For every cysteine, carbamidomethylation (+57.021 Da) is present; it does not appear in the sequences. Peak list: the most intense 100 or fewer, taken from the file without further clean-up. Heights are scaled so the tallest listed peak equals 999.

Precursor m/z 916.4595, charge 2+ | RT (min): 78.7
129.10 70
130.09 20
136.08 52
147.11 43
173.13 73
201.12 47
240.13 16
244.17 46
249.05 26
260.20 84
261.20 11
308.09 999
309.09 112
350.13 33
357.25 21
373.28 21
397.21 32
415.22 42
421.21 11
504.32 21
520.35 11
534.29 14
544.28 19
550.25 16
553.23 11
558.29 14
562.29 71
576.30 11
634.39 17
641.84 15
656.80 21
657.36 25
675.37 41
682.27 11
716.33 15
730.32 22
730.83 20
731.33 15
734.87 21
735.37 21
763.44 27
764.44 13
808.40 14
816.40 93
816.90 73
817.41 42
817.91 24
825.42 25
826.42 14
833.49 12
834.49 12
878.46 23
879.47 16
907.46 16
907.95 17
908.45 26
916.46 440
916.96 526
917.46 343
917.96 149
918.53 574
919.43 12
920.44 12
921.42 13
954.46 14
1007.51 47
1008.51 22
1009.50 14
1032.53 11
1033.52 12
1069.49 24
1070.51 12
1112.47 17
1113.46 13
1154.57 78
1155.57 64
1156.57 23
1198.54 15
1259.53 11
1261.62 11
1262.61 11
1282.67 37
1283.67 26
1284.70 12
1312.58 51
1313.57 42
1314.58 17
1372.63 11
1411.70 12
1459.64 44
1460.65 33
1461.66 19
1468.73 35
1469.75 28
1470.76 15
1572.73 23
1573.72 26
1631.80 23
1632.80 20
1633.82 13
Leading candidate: SIYGEKFEDENFILK - 0.85; or SIYGEKFEDENFLLK - 0.15
The I/L forms fit the peaks equally well.
Modifications: none
Formula: C85H126N18O27
Cleavages seen: 13 of 14
Fragment annotation for the first candidate:
| m/z | ion |
|---|---|
| 147.11 | y1 |
| 260.20 | y2 |
| 373.28 | y3 |
| 520.35 | y4 |
| 634.39 | y5 |
| 763.44 | y6 |
| 878.46 | y7 |
| 1007.51 | y8 |
| 1154.57 | y9 |
| 1282.67 | y10 |
| 641.84 | y10(2+) |
| 1411.70 | y11 |
| 1468.73 | y12 |
| 734.87 | y12(2+) |
| 1631.80 | y13 |
| 816.40 | y13(2+) |
| 201.12 | b2 |
| 421.21 | b4 |
| 550.25 | b5 |
| 825.42 | b7 |
| 954.46 | b8 |
| 1069.49 | b9 |
| 1312.58 | b11 |
| 656.80 | b11(2+) |
| 1459.64 | b12 |
| 730.32 | b12(2+) |
| 1572.73 | b13 |
| 129.10 | y1-18 |
| 130.09 | y1-17 |
| 173.13 | a2 |
| 907.46 | prec-18(2+) |
| 916.46 | prec(2+) |
| 350.13 | YGE internal |
| 136.08 | immonium Y |
| 261.20 | y2 13C |
| 730.83 | b12(2+) 13C |
| 731.33 | b12(2+) 13C2 |
| 735.37 | y12(2+) 13C |
| 764.44 | y6 13C |
| 816.90 | y13(2+) 13C |
| 817.41 | y13(2+) 13C2 |
| 817.91 | y13(2+) 13C3 |
| 826.42 | b7 13C |
| 879.47 | y7 13C |
| 916.96 | prec(2+) 13C |
| 917.46 | prec(2+) 13C2 |
| 917.96 | prec(2+) 13C3 |
| 1008.51 | y8 13C |
| 1009.50 | y8 13C2 |
| 1155.57 | y9 13C |
| 1156.57 | y9 13C2 |
| 1283.67 | y10 13C |
| 1460.65 | b12 13C |
| 1461.66 | b12 13C2 |
| 1573.72 | b13 13C |
| 1632.80 | y13 13C |

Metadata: Sample details: organism: Ixodes scapularis; material: saliva. The protease used was trypsin. Mass spectrometer: Q Exactive.